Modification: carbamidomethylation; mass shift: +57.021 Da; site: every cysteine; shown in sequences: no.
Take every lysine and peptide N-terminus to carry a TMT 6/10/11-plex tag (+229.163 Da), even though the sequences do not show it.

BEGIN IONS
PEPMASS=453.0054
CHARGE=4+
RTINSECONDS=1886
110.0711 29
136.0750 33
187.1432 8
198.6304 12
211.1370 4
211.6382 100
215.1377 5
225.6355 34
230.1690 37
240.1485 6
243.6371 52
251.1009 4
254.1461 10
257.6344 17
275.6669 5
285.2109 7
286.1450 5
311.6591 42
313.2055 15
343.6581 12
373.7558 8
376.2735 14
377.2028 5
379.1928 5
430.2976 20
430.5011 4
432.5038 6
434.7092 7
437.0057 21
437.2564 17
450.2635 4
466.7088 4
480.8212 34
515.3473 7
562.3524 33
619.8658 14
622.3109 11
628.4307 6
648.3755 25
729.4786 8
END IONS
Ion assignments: H immonium (110.0711), Y immonium (136.0750), intact tag (230.1690), b2++ (257.6344), b3++ (286.1450), b4++ (343.6581), y4++ (373.7558), y1 (376.2735), b1 (377.2028), y5++ (430.2976), precursor-CH4SO++++ (437.0057), precursor-CH4SO++++ 13C (437.2564), b2-CH4SO (450.2635), b6-H2O++ (466.7088), y6++ (480.8212), y2-NH3 (515.3473), y7++ (562.3524), y8++ (619.8658), b4-CH4SO (622.3109), y3-NH3 (628.4307), y9++ (648.3755), y4-NH3 (729.4786)
First choice: M[+15.9949]HGDYTLTLRK (99%)
Precursor error: -5.3 ppm | Bond coverage: 8 of 10 | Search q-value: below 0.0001 | Protein match: Phosphatidylinositol 3-kinase regulatory subunit alpha (Pik3r1, P26450) | Position in protein: 364-374 | Residues the ladder does not order: T8-R10

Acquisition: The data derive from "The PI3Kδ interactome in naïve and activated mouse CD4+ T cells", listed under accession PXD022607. This sample is of Mus musculus origin. Affinity purification of biotin-tagged PI3K p110δ from primary mouse CD4+ T cells, compared with control purifications from BirA-only mice, identifies the p110δ interactome. Purifications from unstimulated and TCR-stimulated cells were compared, and the interactome of naïve CD4+ T cells was compared with that of IL-2-expanded T cell blasts. Three independent experiments were TMT10plex-labelled and pooled. Sample conditions: material: CD4+ T cell blasts; extract: streptavidin affinity purification; mixed: p110δ-AviTag vs control pull-down, unstimulated vs TCR-stimulated. The enzyme used for digestion was trypsin. Fragmentation by HCD; spectra measured on Q Exactive Plus.